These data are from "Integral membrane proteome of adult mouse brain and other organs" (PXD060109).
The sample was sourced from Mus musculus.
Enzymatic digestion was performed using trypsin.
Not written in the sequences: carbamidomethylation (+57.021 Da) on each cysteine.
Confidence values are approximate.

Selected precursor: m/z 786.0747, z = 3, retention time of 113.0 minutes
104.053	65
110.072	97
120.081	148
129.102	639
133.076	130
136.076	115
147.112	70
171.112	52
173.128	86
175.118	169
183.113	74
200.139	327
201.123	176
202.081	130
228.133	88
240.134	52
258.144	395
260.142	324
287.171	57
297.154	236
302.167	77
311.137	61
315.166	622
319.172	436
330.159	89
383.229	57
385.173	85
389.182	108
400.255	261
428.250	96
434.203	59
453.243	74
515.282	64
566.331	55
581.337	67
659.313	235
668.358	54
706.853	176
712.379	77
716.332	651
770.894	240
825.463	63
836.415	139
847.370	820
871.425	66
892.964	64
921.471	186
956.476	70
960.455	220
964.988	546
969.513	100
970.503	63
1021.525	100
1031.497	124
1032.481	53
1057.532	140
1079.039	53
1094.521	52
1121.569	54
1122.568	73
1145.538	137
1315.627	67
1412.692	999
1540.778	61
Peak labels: y14 at 1412.69, y8 at 847.37, y7 at 716.33, b3 at 315.17, y19++ at 964.99, y3 at 319.17, int(ISG) at 258.14, int(NI-CO) at 200.14, int(MK) at 260.14, a4 at 400.26, y15++ at 770.89, b3-H2O at 297.15, y6 at 659.31, y9 at 960.46, y18++ at 921.47, b2 at 201.12, y14++ at 706.85, y1 at 175.12, y16++ at 836.42, y11 at 1145.54, int(SN) at 202.08, y10 at 1031.50, int(SGIM) at 389.18, y20++ at 1021.53, b4 at 428.25, y6++ at 330.16, int(NI) at 228.13, a2 at 173.13, int(PGLNA) at 453.24, b2-H2O at 183.11, y19-NH3++ at 956.48, y13 at 1315.63, imm(M) at 104.05, y17++ at 892.96, b5 at 515.28, y15 at 1540.78, y4 at 434.20, a3 at 287.17, int(PGLNAI) at 566.33, b7-NH3 at 668.36, int(ISG-H2O) at 240.13, int(GI) at 171.11
Plausible peptides: {"LSNISGIMKPGLNAIMGPQDGSR": "99%"}
PTMs: none
Monoisotopic mass: 2355.2039 Da
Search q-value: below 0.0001
From protein: ATP-binding cassette sub-family G member 3 (Abcg3, Q99P81)
Location: 64-86